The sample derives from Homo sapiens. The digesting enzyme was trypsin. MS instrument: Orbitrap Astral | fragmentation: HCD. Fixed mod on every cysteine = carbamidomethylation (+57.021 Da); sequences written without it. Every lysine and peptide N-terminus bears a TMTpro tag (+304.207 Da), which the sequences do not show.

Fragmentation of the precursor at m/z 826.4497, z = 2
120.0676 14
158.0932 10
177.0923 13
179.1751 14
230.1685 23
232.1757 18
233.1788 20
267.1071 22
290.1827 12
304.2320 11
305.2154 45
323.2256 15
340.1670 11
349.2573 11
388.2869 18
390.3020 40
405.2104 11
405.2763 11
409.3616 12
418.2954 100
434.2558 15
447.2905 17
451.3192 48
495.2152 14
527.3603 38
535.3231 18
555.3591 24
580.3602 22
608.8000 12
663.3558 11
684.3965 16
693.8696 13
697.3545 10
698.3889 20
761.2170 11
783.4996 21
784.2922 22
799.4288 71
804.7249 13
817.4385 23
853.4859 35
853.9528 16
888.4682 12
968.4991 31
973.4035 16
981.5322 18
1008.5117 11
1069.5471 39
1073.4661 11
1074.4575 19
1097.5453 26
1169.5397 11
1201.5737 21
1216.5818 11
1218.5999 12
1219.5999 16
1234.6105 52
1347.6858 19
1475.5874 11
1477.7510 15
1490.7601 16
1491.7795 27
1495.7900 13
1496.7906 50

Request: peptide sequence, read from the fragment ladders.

The 2+ precursor ion, m/z 826.4497, has neutral mass 1650.885 Da.

Start at 19.018 (water plus a proton) and follow the y series from the C-terminus:
y1 451.3192: +432.3014 = K(+304.21)
y2 580.3602: +129.0410 = E
y4 853.4859: +273.1257 = possibly C(+57.02) + L/I, or S + W (order not shown)
y5 968.4991: +115.0132 = D
y6 1097.5453: +129.0462 = E
y7 1234.6105: +137.0652 = H
Gap from the last y ion to MH+: 417.28 = L/I with the terminal +304.21

b series (read from the N-terminus; start 1.007, a proton):
b1 418.2954: +417.2881 = L/I with the terminal +304.21
b2 555.3591: +137.0637 = H
b3 684.3965: +129.0374 = E
b4 799.4288: +115.0323 = D
b ion 1201.5737: +402.1449 = a stretch of undetermined residues
End of the b ladder to MH+ - H2O: 432.31 = K(+304.21)

The steps fix LHED<gap 273.1257>EK, where a mass stands for residues that they leave open. Each L may be isoleucine.

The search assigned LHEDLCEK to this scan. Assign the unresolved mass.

273.1257 = LC[Carbamidomethyl] (calculated 273.115)
Total: 1650.890 Da calculated, 1650.885 Da from the precursor.

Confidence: 99%
Fragment assignments:
267.1071  int HE
305.2154  intact tag
390.3020  a1
418.2954  b1
451.3192  y1
495.2152  int HEDL
527.3603  a2
555.3591  b2
580.3602  y2
608.8000  y7-H2O²⁺
684.3965  b3
799.4288  b4
817.4385  p-H2O²⁺
853.4859  y4
968.4991  y5
1097.5453  y6
1201.5737  b7
1216.5818  y7-H2O
1234.6105  y7